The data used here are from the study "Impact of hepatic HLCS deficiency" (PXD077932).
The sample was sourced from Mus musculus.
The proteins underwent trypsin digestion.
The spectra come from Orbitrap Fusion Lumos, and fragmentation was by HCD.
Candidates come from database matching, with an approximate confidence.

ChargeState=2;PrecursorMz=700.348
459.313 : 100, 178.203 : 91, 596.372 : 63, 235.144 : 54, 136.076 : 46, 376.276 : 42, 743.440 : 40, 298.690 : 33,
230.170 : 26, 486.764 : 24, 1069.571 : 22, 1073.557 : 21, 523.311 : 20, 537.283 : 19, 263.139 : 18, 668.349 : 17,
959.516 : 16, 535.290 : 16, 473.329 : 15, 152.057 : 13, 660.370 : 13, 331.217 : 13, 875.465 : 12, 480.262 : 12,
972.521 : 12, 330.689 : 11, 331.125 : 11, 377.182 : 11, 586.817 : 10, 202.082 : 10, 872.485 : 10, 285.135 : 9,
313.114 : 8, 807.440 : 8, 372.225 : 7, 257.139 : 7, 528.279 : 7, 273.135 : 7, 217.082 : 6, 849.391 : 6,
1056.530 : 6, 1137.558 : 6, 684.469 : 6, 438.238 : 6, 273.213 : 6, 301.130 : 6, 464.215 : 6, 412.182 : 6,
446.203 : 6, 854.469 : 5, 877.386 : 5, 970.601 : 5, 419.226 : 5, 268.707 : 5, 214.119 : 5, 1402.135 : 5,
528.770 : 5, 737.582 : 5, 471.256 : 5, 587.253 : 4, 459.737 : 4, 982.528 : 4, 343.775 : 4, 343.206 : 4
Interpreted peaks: 136.076 [imm Y], 230.170 [intact tag], 235.144 [a2], 263.139 [b2], 313.114 [internal NSE-H2O], 331.125 [internal NSE], 376.276 [y1], 377.182 [b3], 446.203 [b4-H2O], 459.313 [y2-CH4SO], 459.737 [y5-H2O++], 464.215 [b4], 523.311 [y2], 596.372 [y3-CH4SO], 660.370 [y3], 668.349 [p-CH4SO++], 743.440 [y4-CH4SO], 807.440 [y4], 849.391 [a7], 872.485 [y5-CH4SO], 877.386 [b7], 959.516 [y6-CH4SO], 1073.557 [y7-CH4SO], 1137.558 [y7]
Possible sequences: {"YVNSEFHM(+15.99)K(+229.16)": "99%"}
Modifications: oxidation on M8 and a TMT 6/10/11-plex tag on K9
Theoretical neutral mass: 1398.6805 Da
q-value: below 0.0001
Species: Mus musculus